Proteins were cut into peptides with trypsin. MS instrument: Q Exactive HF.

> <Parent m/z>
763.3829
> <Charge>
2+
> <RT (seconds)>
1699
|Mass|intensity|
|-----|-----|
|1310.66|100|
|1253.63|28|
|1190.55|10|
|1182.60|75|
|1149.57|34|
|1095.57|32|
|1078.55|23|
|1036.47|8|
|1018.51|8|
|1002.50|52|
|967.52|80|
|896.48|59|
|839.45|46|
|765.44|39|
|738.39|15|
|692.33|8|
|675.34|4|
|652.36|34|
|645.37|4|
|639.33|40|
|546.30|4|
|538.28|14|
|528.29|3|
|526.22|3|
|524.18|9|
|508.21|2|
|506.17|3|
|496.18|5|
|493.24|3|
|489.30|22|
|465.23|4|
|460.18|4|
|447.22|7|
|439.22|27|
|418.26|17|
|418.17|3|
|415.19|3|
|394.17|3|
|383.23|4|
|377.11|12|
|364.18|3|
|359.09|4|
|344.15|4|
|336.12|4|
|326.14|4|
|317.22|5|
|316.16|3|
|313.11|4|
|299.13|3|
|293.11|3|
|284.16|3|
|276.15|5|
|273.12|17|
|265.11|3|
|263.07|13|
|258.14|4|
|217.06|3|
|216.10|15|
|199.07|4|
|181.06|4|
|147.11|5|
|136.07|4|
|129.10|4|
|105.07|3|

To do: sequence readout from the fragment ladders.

Taking the precursor at m/z 763.3829 with its charge of 2+, we get a neutral mass of 1524.751 Da.

y ions in order from the C-terminus, measured from water plus a proton (19.018):
y1 147.11: +128.09 = K
y3 317.22: +170.11 = perhaps A + V, or G + L/I (order unknown)
y4 418.26: +101.04 = T
y5 489.30: +71.04 = A
y6 652.36: +163.06 = Y
y7 765.44: +113.08 = L/I
y8 896.48: +131.04 = M
y9 967.52: +71.04 = A
y10 1095.57: +128.05 = Q
y11 1182.60: +87.03 = S
y12 1253.63: +71.03 = A
y13 1310.66: +57.03 = G
Mass difference, last y ion to MH+: 215.10 = perhaps N + T, or Q + S (order unknown)

Starting from a proton (1.007), the b series reads from the N-terminus:
b2 216.10: +215.09 = perhaps N + T, or Q + S (order unknown)
b3 273.12: +57.02 = G
b4 344.15: +71.03 = A

That gives [gap 215.09]GASQAMLYAT[gap 170.11]K; these steps do not settle the rest. I and L are not distinguished.

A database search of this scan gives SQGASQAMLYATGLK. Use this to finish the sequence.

215.09 Da is SQ, whose residues add up to 215.091.
170.11 Da is GL, whose residues add up to 170.106.
Total: 1524.761 Da calculated, 1524.751 Da from the precursor.

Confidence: confident, 99%
Ion assignments:
129.10	y1-H2O
136.07	imm(Y)
147.11	y1
199.07	b2-NH3
216.10	b2
273.12	b3
316.16	a4
317.22	y3
326.14	b4-H2O
344.15	b4
383.23	y7++
418.17	SQAM internal
418.26	y4
489.30	y5
652.36	y6
765.44	y7
896.48	y8
967.52	y9
1078.55	y10-NH3
1095.57	y10
1182.60	y11
1253.63	y12
1310.66	y13